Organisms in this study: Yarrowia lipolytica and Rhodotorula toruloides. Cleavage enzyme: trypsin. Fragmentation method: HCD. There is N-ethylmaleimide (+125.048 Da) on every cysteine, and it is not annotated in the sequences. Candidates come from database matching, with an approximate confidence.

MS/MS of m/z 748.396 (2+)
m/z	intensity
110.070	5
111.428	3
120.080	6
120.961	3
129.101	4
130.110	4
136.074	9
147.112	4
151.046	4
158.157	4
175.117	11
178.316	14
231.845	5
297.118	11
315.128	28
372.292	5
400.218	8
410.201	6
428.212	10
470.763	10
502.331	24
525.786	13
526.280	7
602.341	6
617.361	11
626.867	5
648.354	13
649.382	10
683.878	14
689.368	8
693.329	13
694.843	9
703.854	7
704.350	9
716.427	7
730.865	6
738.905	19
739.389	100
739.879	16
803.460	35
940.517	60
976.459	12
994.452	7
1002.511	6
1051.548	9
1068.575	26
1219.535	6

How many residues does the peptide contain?
Residue count: 13.

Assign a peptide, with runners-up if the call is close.
* EANLQHSVDTLLR | 0.99

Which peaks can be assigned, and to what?
ion	m/z
immonium H	110.070
y1	175.117
b3-18	297.118
b3	315.128
a4	400.218
b4-18	410.201
b4	428.212
y8^2	470.763
y4	502.331
y9-18^2	525.786
y9-17^2	526.280
y5	617.361
y11^2	648.354
y12^2	683.878
b6	693.329
y6	716.427
prec-18^2	739.389
prec-17^2	739.879
y7	803.460
y8	940.517
b9	994.452
y9-17	1051.548
y9	1068.575

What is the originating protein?
Midasin (RHTO0S_05e02542g, A0A061AT78, Rhodotorula toruloides), residues 3325 to 3337; it is shared, with other genes numbering 1.

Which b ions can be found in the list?
b3, b4, b6 and b9.